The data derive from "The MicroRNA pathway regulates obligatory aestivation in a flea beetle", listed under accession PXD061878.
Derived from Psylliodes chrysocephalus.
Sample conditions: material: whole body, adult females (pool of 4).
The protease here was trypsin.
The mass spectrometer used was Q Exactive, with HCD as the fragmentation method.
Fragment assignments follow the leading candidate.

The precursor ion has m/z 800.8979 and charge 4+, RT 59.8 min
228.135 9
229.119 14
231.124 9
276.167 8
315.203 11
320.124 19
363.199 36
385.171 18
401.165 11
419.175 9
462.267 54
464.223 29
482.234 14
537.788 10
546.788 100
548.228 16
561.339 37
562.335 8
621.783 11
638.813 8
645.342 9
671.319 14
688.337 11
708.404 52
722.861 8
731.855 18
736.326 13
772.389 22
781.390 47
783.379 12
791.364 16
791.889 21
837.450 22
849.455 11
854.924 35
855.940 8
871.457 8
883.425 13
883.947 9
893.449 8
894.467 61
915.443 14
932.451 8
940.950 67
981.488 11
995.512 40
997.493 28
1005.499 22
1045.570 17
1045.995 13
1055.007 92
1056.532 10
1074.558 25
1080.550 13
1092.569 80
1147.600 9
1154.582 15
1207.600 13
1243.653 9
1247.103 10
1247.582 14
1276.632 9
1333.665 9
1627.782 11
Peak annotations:
m/z 276.17: y2+
m/z 363.20: y3+
m/z 462.27: y4+
m/z 561.34: y5+
m/z 708.40: y6+
m/z 837.45: y7+
m/z 894.47: y8+
m/z 995.51: y9+
m/z 1092.57: y10+
m/z 546.79: y10++
m/z 1207.60: y11+
m/z 482.23: b4+
m/z 638.81: b11++
m/z 688.34: b12++
m/z 731.86: b13++
m/z 781.39: b14++
m/z 854.92: b15++
m/z 883.43: b16++
m/z 940.95: b17++
m/z 997.49: b18++
m/z 1055.01: b19++
m/z 1247.10: b23++
m/z 1074.56: y10-H2O+
m/z 537.79: y10-H2O++
m/z 464.22: b4-H2O+
m/z 722.86: b13-H2O++
m/z 772.39: b14-H2O++
m/z 932.45: b17-NH3++
m/z 1046.00: b19-H2O++
m/z 229.12: int DL
m/z 320.12: int FGD
m/z 385.17: int PTGE
m/z 401.17: int GDLD
ID: TDKHPPKNWGDVSVFGDLDPTGEFVVSTR
Conf.: very strong, 99%
Alternative assignments: none found
Mods: none
Formula: C143H214N38O46
Calculated mass: 3199.5574 Da
Precursor error: +1.6 ppm
Share of listed intensity explained: 74%
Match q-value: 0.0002
Order not shown by the fragments: T1-H4, P5-D11, T28-R29